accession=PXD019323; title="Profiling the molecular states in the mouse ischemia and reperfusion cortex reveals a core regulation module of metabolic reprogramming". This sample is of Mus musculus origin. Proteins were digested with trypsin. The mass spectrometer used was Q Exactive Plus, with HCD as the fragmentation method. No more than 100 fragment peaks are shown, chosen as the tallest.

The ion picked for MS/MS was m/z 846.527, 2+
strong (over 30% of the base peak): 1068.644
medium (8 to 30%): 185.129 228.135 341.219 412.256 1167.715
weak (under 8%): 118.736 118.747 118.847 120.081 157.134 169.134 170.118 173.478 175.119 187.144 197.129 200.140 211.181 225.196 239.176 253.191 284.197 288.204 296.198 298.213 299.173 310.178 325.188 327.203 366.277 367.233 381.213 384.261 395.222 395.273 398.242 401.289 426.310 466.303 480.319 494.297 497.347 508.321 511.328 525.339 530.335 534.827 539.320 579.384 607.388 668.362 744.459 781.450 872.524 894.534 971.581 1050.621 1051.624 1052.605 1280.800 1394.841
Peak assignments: 175.12 y(1)+ +R | 288.20 y(2)+ +L | 401.29 y(3)+ +L | 530.34 y(4)+ +E | 744.46 y(5)+ +K(+86.04) | 872.52 y(6)+ +Q | 971.58 y(7)+ +V | 1068.64 y(8)+ +P | 534.83 y(8)++ | 1167.72 y(9)+ +V | 1280.80 y(10)+ +L | 1394.84 y(11)+ +N | 185.13 b(2)+ +AL | 298.21 b(3)+ +L | 412.26 b(4)+ +N | 525.34 b(5)+ +L | 384.26 y(3)-NH3+ | 1050.62 y(8)-H2O+ | 1051.62 y(8)-NH3+ | 508.32 b(5)-NH3+ | 607.39 b(6)-NH3+ | 157.13 a(2)+ | 497.35 a(5)+ | 169.13 int. VP-CO | 197.13 int. VP | 200.14 int. LN-CO | 228.14 int. LN | 296.20 int. VPV | 325.19 int. PVQ | 327.20 int. NLV | 341.22 int. LLN | 539.32 int. PVQK(+86.04) | 668.36 int. PVQK(+86.04)E | 781.45 int. PVQK(+86.04)EL
Hits: {"ALLNLVPVQK(+86.04)ELLR": "probable, 90%"}
PTMs: hydroxyisobutyrylation on K10 | Chemical formula: C78H138N20O21 | Calculated mass: 1691.0345 Da | Bonds covered: 12 of 13 | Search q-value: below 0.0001 | Protein match: Band 3 anion transport protein (Slc4a1, P04919) | Organism: Mus musculus | Order not fixed by the main ion series: A1-L2